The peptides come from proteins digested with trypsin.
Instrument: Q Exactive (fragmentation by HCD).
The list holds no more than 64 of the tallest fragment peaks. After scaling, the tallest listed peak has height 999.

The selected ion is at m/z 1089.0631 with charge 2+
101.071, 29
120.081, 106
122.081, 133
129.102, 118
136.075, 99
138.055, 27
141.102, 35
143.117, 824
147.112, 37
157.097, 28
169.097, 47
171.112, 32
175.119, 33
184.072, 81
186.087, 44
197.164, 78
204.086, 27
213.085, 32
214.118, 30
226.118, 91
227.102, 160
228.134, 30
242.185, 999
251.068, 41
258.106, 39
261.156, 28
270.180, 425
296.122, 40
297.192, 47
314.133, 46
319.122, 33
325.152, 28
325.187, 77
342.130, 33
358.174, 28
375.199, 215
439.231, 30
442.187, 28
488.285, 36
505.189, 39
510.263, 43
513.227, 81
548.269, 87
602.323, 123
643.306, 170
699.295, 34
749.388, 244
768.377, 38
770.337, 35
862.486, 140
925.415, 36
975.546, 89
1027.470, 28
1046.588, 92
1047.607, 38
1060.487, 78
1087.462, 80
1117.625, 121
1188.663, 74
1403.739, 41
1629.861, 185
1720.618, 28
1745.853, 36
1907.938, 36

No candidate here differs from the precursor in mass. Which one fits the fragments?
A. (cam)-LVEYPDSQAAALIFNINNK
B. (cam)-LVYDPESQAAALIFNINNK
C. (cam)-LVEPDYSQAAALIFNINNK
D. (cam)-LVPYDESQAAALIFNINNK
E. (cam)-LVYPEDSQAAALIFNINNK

Option B: (cam)-LVYDPESQAAALIFNINNK. Counting the matched b and y ions gives 16 for A, 18 for B, 16 for C, 16 for D and 16 for E.

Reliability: 0.85
Fragment annotation:
- 101.071: imm Q
- 120.081: imm F
- 129.102: y1-H2O
- 136.075: imm Y
- 143.117: a1
- 147.112: y1
- 171.112: b1
- 213.085: int. DP
- 214.118: int. AAA
- 227.102: int. PE
- 228.134: int. NI
- 242.185: a2
- 261.156: y2
- 270.180: b2
- 296.122: int. PES-H2O
- 314.133: int. PES
- 342.130: int. DPE
- 358.174: y3-NH3
- 375.199: y3
- 488.285: y4
- 505.189: int. YDPE
- 513.227: int. PESQA
- 548.269: b4
- 602.323: y5
- 749.388: y6
- 862.486: y7
- 975.546: y8
- 1046.588: y9
- 1060.487: b9
- 1117.625: y10
- 1188.663: y11
- 1403.739: y13
- 1629.861: y15
- 1907.938: y17